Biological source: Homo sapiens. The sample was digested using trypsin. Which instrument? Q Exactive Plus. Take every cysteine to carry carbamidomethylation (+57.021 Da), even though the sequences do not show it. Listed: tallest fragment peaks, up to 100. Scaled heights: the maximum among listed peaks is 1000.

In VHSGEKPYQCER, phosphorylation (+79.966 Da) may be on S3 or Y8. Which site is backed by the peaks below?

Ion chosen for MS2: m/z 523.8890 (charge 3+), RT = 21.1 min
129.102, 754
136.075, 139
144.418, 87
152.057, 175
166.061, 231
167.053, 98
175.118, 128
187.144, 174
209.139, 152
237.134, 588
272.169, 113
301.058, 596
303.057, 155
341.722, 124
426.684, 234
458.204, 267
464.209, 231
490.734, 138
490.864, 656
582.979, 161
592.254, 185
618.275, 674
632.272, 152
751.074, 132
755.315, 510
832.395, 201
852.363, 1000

Localized to S3: VHS(+79.97)GEKPYQCER. For y6(2+) at 426.684, y5 at 755.315 and y6 at 852.363, S3 gives a match and placement on Y8 gives none.

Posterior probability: 99%
Marked peaks: y6 at 852.363, y10-H3PO4(2+) at 618.275, y11(3+) at 490.864, b2 at 237.134, y5 at 755.315, y6(2+) at 426.684, y4 at 592.254, a2 at 209.139, imm. Y at 136.075, y7(2+) at 490.734, y1 at 175.118